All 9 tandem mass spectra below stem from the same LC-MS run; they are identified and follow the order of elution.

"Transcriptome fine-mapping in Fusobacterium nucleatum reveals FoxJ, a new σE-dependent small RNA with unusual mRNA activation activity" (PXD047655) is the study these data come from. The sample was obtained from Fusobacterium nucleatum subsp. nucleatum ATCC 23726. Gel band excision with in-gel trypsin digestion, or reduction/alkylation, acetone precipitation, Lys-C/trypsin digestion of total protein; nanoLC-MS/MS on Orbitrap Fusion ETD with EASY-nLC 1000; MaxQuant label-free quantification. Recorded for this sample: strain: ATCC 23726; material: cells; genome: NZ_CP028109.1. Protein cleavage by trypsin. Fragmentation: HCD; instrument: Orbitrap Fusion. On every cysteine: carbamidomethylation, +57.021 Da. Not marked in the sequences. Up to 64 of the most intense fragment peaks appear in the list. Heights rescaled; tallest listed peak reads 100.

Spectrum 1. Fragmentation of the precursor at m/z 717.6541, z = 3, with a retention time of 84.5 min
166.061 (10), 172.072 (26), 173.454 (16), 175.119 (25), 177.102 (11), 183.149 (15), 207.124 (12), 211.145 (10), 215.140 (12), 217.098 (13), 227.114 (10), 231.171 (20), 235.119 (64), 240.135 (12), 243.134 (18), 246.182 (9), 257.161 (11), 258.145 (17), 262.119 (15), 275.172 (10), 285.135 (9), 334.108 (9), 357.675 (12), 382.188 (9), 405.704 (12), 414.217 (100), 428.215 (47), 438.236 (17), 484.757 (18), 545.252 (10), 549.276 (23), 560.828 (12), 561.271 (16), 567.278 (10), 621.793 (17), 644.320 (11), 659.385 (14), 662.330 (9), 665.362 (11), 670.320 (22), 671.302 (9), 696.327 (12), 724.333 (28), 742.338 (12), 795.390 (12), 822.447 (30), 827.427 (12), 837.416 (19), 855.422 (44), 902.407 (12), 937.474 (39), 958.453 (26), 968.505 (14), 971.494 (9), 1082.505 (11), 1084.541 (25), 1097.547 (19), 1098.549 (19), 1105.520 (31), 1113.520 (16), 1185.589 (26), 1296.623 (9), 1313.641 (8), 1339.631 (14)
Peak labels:
m/z 172.07: b2
m/z 257.16: y2-H2O
m/z 258.15: y2-NH3
m/z 262.12: int GFG
m/z 275.17: y2
m/z 382.19: int PHF
m/z 438.24: y3
m/z 545.25: int PHFY
m/z 567.28: y4
m/z 621.79: y9^2
m/z 644.32: int PHFYV
m/z 670.32: y10^2
m/z 696.33: y5
m/z 795.39: y6
m/z 902.41: y14-H2O^2
m/z 958.45: y7
m/z 1105.52: y8
m/z 1339.63: y10
What it could be:
* GNTGFGYDPHFYVEEYQK (confidence 99%)
Formula: C100H131N23O31; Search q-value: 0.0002; Species: Fusobacterium nucleatum; Observed mass: 2149.940 Da

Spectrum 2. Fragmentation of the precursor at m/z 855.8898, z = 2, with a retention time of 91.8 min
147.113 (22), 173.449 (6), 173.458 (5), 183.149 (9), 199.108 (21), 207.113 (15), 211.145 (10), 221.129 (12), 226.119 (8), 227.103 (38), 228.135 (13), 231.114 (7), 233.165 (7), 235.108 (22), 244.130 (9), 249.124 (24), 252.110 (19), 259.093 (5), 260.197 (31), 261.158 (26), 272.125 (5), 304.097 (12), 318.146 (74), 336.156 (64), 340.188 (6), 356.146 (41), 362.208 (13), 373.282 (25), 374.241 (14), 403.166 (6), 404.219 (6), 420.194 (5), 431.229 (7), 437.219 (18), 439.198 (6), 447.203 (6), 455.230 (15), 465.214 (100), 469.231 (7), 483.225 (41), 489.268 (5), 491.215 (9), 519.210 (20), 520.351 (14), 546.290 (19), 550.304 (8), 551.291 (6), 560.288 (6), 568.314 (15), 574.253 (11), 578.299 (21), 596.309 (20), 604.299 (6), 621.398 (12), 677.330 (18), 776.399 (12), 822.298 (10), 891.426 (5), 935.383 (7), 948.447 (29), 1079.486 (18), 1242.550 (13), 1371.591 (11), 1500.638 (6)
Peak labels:
m/z 147.11: y1
m/z 183.15: a2
m/z 211.15: b2
m/z 244.13: y2-NH3
m/z 261.16: y2
m/z 272.13: int GDV
m/z 304.10: int MGD
m/z 340.19: b3
m/z 356.15: int PEE
m/z 374.24: y3
m/z 403.17: int MGDV
m/z 469.23: b4
m/z 489.27: y4
m/z 519.21: int PEEY
m/z 546.29: y5
m/z 677.33: y6
m/z 776.40: y7
m/z 891.43: y8
m/z 935.38: b8
m/z 948.45: y9
m/z 1079.49: y10
m/z 1242.55: y11
m/z 1371.59: y12
m/z 1500.64: y13
What it could be:
* IPEEYMGDVMGDLNK (confidence 99%)
Formula: C73H115N17O26S2; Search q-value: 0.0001; Observed mass: 1709.765 Da

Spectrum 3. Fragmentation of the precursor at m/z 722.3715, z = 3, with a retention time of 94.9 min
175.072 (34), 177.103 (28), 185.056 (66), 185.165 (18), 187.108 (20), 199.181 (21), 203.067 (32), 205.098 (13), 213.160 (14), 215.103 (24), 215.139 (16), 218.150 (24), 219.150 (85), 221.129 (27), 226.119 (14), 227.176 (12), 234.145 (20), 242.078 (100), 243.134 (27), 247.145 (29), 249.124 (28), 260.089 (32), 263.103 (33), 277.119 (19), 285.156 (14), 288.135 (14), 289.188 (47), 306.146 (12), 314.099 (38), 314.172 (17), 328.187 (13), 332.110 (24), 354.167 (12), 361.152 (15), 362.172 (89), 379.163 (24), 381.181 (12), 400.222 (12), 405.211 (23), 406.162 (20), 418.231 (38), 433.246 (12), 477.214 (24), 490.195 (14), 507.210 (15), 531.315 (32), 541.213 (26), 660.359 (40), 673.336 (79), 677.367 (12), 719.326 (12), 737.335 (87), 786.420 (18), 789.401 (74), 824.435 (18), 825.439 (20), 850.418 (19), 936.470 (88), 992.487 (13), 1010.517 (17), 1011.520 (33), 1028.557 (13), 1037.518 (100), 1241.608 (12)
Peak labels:
m/z 219.15: a2
m/z 234.15: y2
m/z 247.15: b2
m/z 362.17: b3
m/z 381.18: y3
m/z 477.21: y4-CH4SO
m/z 541.21: y4
m/z 673.34: y6-CH4SO
m/z 719.33: y6-H2O
m/z 737.34: y6
m/z 786.42: y7-CH4SO
m/z 850.42: y7
m/z 1028.56: y9-CH4SO
What it could be:
* VFDVIEAEGLNKLPVCM[+15.9949]SK (confidence 90%)
Formula: C95H157N23O30S2; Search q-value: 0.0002; Species: Fusobacterium nucleatum; Observed mass: 2164.093 Da

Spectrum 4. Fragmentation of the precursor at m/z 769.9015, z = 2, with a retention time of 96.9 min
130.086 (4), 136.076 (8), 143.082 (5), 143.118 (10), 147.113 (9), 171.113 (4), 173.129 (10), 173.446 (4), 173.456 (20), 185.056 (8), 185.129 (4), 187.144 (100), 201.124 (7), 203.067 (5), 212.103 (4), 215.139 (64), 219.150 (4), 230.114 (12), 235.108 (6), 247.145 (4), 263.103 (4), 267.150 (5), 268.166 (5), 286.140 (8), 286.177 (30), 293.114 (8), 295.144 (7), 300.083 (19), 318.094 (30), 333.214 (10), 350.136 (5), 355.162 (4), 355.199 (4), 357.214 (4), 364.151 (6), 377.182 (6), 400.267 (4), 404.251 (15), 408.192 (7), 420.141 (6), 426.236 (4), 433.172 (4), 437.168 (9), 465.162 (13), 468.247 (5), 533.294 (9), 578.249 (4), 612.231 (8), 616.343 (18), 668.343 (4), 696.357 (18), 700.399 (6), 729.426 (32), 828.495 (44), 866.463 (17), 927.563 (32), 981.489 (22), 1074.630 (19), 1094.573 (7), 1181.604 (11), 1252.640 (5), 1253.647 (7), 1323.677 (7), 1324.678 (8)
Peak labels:
m/z 130.09: y1-NH3
m/z 147.11: y1
m/z 185.06: b2-H2O
m/z 203.07: b2
m/z 300.08: b3-H2O
m/z 318.09: b3
m/z 350.14: int SDF
m/z 400.27: y3
m/z 437.17: a4
m/z 465.16: b4
m/z 612.23: b5
m/z 616.34: y5
m/z 729.43: y6
m/z 828.50: y7
m/z 927.56: y8
m/z 1074.63: y9
What it could be:
* DSDFFVVLSERPK (confidence 90%)
Formula: C70H107N17O22; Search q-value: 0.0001; Species: Fusobacterium nucleatum; Observed mass: 1537.788 Da
Probably co-isolated: TLAASIDGIYEASVK (2+), giving b2 215.14, b3 286.18, y3 333.21, b4 357.21, y4 404.25, y5 533.29, y6 696.36, y8 866.46, y9 981.49, y10 1094.57, y11 1181.60, y12 1252.64, y13 1323.68

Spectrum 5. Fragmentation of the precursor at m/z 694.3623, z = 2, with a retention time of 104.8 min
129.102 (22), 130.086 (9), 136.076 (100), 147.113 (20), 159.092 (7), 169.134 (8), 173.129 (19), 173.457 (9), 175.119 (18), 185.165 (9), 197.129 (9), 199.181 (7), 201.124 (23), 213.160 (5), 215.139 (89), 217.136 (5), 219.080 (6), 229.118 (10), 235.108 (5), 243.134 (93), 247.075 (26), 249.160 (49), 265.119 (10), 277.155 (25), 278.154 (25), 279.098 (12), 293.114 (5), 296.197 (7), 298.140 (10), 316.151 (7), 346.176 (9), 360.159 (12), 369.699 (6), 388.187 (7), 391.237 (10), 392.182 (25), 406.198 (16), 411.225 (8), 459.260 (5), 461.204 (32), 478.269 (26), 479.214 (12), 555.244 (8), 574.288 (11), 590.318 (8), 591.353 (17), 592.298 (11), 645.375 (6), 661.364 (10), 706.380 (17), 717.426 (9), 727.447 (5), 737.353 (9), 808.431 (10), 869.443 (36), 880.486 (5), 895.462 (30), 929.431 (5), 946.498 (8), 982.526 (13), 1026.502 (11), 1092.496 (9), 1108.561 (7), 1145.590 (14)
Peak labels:
m/z 129.10: y1-H2O
m/z 130.09: y1-NH3
m/z 136.08: immonium Y
m/z 147.11: y1
m/z 173.13: int LS-CO
m/z 201.12: int LS
m/z 215.14: a2
m/z 229.12: int DL
m/z 243.13: b2
m/z 249.16: int YL-CO
m/z 265.12: int EY-CO
m/z 277.16: int YL
m/z 278.15: y2
m/z 279.10: int YD
m/z 293.11: int EY
m/z 298.14: int DLS-H2O
m/z 316.15: int DLS
m/z 388.19: b3-H2O
m/z 391.24: y3
m/z 392.18: int LYD
m/z 406.20: b3
m/z 478.27: y4
m/z 479.21: int YDLS
m/z 555.24: int YLYD
m/z 591.35: y5
m/z 706.38: y6
m/z 869.44: y7
m/z 982.53: y8
m/z 1145.59: y9
What it could be:
* IEYLYDLSIMK (confidence 99%)
Formula: C65H102N12O19S; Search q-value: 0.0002; Species: Fusobacterium nucleatum; Observed mass: 1386.710 Da

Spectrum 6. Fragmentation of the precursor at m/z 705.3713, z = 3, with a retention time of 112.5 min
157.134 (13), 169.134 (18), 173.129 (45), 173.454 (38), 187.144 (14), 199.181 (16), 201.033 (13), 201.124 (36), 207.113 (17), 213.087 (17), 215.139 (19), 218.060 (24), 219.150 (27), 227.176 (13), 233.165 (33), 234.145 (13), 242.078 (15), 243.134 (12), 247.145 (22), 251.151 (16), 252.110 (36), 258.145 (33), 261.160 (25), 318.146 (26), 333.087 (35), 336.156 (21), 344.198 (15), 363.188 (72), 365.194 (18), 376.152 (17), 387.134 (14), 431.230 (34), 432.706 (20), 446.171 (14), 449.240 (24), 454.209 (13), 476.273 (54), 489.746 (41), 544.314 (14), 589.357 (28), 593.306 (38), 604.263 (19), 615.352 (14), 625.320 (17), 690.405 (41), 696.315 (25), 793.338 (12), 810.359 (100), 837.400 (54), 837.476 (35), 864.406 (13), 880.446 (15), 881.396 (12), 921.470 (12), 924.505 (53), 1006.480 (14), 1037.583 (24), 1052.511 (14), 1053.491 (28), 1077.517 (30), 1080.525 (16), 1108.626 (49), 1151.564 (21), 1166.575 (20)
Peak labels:
m/z 218.06: b2
m/z 258.15: y2-H2O
m/z 318.15: int SFT-H2O
m/z 333.09: b3
m/z 336.16: int SFT
m/z 363.19: y3
m/z 365.19: int IHN
m/z 446.17: b4
m/z 449.24: int LSFT
m/z 454.21: b8^2
m/z 476.27: y4
m/z 589.36: y5
m/z 615.35: int PVALSF
m/z 690.41: y6
m/z 696.32: b6
m/z 793.34: b7-NH3
m/z 810.36: b7
m/z 837.48: y7
m/z 924.51: y8
m/z 1006.48: b9
m/z 1037.58: y9
m/z 1077.52: b10
m/z 1108.63: y10
What it could be:
* GCDIIHNPVALSFTIISEK (confidence 99%)
Formula: C94H152N24O29S; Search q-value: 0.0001; Species: Fusobacterium nucleatum; Observed mass: 2113.092 Da

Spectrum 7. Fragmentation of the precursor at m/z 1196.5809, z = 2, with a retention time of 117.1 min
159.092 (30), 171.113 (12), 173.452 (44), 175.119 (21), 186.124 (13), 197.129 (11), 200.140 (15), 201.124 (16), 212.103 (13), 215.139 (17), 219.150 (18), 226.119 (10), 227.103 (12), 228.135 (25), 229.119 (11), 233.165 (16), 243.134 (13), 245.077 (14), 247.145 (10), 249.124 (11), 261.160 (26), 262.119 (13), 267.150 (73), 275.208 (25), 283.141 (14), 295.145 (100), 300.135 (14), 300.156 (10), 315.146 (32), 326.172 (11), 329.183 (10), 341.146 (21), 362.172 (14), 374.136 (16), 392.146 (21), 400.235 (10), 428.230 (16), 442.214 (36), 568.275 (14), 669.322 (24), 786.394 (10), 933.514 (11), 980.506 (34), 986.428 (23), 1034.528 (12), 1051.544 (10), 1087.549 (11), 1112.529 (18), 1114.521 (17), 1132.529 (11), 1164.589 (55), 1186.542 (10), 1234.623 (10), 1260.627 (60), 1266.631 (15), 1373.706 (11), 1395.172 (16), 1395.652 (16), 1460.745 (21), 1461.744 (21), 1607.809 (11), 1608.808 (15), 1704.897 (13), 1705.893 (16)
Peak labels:
m/z 267.15: a2
m/z 275.21: y2
m/z 295.15: b2
m/z 362.17: int FVD
m/z 374.14: int DEF-H2O
m/z 392.15: int DEF
m/z 442.21: b3
m/z 1034.53: y8
m/z 1114.52: b9-H2O
m/z 1132.53: b9
m/z 1260.63: y10
m/z 1373.71: y11
m/z 1460.75: y12
m/z 1461.74: y12 isotope
m/z 1607.81: y13
m/z 1608.81: y13 isotope
What it could be:
* FFFVDEFSLPELREDMDKK (confidence 90%)
Formula: C111H162N24O33S; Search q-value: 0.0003; Species: Fusobacterium nucleatum; Observed mass: 2391.147 Da

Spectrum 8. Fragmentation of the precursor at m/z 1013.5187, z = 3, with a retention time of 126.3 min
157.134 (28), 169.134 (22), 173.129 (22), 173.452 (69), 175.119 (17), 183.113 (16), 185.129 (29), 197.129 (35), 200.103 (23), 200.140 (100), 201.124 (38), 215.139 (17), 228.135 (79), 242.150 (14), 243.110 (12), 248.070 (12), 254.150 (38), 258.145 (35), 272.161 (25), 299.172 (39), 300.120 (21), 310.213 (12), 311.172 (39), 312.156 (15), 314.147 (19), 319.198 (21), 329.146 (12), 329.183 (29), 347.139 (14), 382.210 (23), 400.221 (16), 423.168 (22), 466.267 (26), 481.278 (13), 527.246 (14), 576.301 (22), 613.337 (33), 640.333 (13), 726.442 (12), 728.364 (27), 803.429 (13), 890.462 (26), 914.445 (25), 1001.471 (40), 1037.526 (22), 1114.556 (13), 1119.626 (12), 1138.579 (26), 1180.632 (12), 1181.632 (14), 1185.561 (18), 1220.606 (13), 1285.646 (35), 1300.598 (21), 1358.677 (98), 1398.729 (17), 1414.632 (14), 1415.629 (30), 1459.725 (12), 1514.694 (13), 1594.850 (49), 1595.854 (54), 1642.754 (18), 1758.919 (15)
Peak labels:
m/z 200.14: a2
m/z 228.14: b2
m/z 258.15: y2-H2O
m/z 299.17: b3
m/z 300.12: int PDS
m/z 310.21: int PVI
m/z 311.17: int NLT-H2O
m/z 314.15: int AQN
m/z 329.18: int NLT
m/z 527.25: int PDSIN
m/z 576.30: y5
m/z 640.33: int PDSINL
m/z 803.43: y7
m/z 890.46: y8
m/z 1037.53: y9
m/z 1138.58: y10
m/z 1285.65: y11
m/z 1398.73: y12
m/z 1594.85: y14
m/z 1595.85: y14 isotope
What it could be:
* NIAQNPDSINLTYPVIFTFSNLGKDEK (confidence 90%)
Formula: C137H212N34O44; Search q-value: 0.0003; Species: Fusobacterium nucleatum; Observed mass: 3037.534 Da

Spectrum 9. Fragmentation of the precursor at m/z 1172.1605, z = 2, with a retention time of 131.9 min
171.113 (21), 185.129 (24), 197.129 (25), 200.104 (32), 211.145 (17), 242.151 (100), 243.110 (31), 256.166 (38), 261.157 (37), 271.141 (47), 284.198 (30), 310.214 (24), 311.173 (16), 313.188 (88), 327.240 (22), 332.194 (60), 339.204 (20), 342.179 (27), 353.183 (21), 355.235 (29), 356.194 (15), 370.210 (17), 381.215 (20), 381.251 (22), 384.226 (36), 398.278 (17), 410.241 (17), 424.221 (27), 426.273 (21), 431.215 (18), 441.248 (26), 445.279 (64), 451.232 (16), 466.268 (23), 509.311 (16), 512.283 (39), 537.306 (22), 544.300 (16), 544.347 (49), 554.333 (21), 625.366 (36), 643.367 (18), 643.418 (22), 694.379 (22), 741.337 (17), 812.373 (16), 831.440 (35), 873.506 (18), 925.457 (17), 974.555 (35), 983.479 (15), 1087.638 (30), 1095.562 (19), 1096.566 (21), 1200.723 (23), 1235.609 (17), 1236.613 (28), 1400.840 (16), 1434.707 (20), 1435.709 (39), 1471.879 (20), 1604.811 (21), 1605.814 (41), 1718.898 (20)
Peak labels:
m/z 256.17: b3
m/z 261.16: y2
m/z 313.19: int AIQ
m/z 332.19: y3
m/z 356.19: int IQN
m/z 384.23: b4
m/z 431.22: int TTEV
m/z 445.28: y4
m/z 544.35: y5
m/z 643.42: y6
m/z 873.51: y8
m/z 974.56: y9
m/z 1087.64: y10
m/z 1200.72: y11
m/z 1400.84: y13
m/z 1471.88: y14
What it could be:
* AAIQNSTSVASLLLTTEVVIANK (confidence 99%)
Formula: C102H179N27O35; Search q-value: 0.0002; Species: Fusobacterium nucleatum; Observed mass: 2342.306 Da
Probably co-isolated: IGIAAQALGIAQGAFEHALEYAK (2+), giving b2 171.11, b3 284.20, b4 355.24, y3 381.22, b5 426.27, b6 554.33, b7 625.37, y6 694.38, y7 831.44, y11 1235.61, y13 1434.71, y15 1604.81